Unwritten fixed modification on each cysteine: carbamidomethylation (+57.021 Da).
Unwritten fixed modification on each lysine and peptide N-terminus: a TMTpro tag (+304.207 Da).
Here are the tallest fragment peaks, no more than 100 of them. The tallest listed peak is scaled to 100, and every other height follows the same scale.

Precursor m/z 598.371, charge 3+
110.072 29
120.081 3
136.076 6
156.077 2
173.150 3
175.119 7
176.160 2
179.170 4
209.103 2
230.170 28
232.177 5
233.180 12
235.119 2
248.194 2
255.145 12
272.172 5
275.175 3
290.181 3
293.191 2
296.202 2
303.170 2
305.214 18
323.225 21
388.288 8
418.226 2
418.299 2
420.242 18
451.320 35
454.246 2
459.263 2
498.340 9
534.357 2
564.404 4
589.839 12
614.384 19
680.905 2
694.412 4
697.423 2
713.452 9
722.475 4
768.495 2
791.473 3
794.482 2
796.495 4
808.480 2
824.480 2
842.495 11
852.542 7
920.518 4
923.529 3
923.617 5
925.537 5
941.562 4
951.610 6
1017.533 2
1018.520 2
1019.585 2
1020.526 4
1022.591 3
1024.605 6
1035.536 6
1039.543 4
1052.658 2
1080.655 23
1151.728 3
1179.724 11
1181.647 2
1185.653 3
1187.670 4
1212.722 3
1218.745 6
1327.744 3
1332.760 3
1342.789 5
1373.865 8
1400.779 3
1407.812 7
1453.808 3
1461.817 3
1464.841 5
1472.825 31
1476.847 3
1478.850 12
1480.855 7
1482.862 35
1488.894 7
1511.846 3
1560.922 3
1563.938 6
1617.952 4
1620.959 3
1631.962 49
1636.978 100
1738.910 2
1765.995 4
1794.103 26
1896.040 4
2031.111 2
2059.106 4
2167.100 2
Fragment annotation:
451.320  y1
614.384  y2
713.452  y3
842.495  y4
941.562  y5
1373.865  y6
420.242  b1
852.542  b2
951.610  b3
1080.655  b4
1179.724  b5
1342.789  b6
824.480  y4-H2O
923.617  a3
1052.658  a4
1151.728  a5
136.076  immonium Y
305.214  intact tag
Proposed peptide: DKVEVYK (0.99)
Share of listed intensity explained: 24%; Cleavages seen: 6 of 6; Organism: Python bivittatus; Observed mass: 1792.091 Da

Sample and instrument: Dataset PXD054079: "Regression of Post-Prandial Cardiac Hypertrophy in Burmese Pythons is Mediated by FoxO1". The biological material was derived from Python bivittatus. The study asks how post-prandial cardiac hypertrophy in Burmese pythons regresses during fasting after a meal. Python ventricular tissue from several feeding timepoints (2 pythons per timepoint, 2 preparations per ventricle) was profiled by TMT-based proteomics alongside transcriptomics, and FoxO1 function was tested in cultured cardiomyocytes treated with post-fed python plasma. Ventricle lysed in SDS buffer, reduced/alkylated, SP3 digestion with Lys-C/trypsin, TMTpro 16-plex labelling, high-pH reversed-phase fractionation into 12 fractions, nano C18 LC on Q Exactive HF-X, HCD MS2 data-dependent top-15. Conditions of this sample: material: heart ventricle tissue; mixed: pooled feeding timepoints (TMT multiplex). The proteins underwent trypsin digestion. The instrument used was Q Exactive HF-X. Fragments with a clear isotope pattern were recalculated as singly charged ions.